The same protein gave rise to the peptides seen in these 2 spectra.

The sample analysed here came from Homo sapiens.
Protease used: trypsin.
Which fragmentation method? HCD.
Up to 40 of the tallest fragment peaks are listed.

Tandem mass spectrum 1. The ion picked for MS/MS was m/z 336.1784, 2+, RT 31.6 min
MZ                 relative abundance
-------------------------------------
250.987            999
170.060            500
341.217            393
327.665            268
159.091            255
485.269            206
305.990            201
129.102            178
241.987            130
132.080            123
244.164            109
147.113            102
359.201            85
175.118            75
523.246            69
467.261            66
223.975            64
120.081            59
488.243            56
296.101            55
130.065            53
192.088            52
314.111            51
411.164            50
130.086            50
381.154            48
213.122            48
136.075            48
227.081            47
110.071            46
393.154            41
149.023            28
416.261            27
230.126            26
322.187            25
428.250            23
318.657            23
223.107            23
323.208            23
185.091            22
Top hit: WGSPPK
How sure: almost certain, 99%
Not ruled out: n/a
Marked peaks:
y1-H2O 129.102
y1-NH3 130.086
y1 147.113
imm. W 159.091
y2 244.164
y3-H2O 323.208
prec-NH3++ 327.665
y3 341.217
y4 428.250
y5-H2O 467.261
y5 485.269

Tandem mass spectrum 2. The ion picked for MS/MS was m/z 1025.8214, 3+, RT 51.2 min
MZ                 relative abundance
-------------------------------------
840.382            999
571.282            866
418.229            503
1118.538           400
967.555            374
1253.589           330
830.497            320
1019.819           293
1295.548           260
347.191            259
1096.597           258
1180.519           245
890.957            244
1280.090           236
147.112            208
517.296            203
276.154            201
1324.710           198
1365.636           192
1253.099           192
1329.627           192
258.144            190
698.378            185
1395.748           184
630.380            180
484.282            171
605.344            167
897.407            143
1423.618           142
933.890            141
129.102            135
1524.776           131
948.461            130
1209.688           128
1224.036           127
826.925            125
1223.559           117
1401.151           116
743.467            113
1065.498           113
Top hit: LREGDGPDGPADDGAGAQ[+0.9840]ADLEHSLLVAAEK
How sure: almost certain, 99%
Not ruled out: n/a
Marked peaks:
y1-H2O 129.102
y1 147.112
y2-H2O 258.144
y2 276.154
y3 347.191
y4 418.229
y9++ 484.282
y5 517.296
b5 571.282
y11++ 605.344
y6 630.380
y13++ 698.378
y7 743.467
y16++ 826.925
y8 830.497
b8 840.382
y18++ 890.957
b9 897.407
b20++ 933.890
y19++ 948.461
y9 967.555
prec-H2O+++ 1019.819
b11 1065.498
y10 1096.597
y23++ 1118.538
b12 1180.519
y11 1209.688
y26++ 1253.099
b26++ 1280.090
b13 1295.548
y12 1324.710
b27++ 1329.627
y13 1395.748
b15 1423.618
y14 1524.776

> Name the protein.
Pro-opiomelanocortin (POMC, P01189).

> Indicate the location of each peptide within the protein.
LREGDGPDGPADDGAGAQADLEHSLLVAAEK (185-215), WGSPPK (228-233).

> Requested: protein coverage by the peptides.
14% (37 of 267 residues).